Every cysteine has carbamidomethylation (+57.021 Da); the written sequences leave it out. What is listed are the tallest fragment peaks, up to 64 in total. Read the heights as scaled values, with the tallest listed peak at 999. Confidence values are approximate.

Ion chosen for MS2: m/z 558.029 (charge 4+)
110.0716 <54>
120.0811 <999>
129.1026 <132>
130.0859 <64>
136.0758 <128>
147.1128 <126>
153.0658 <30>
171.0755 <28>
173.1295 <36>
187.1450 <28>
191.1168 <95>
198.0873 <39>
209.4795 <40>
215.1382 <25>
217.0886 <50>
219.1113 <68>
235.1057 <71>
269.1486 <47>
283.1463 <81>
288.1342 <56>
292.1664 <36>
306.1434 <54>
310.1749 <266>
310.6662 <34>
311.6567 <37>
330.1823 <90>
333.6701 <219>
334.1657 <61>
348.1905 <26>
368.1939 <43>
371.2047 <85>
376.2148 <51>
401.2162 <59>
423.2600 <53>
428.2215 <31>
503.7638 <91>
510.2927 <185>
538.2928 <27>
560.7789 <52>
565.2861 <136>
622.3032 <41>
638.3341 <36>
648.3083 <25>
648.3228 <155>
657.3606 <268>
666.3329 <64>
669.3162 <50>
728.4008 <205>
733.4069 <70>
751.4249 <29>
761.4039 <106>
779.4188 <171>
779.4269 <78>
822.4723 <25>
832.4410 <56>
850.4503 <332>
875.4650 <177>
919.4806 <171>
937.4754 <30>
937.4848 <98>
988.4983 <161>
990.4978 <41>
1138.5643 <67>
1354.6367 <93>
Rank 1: SFLYCSQARGSPARVNSNSK, tentative, 55%; alternatively AFSCKAELTQHERIHSGEK via the M+1 peak, doubtful, 15%
The evidence is split between these peptides.
Peak labels (top candidate):
y1 +K: 147.1128
y6: 648.3228
y8 +AR: 875.4650
b2 +SF: 235.1057
b3 +L: 348.1905
b12: 1354.6367
y1-H2O: 129.1026
y1-NH3: 130.0859
b3-H2O: 330.1823
Imm-F: 120.0811
Imm-Y: 136.0758

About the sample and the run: Species of origin: Rattus norvegicus. Protein digestion was performed with trypsin. Source instrument: Q Exactive HF-X. Fragment peaks have been charge-reduced to 1+ wherever their charge could be determined.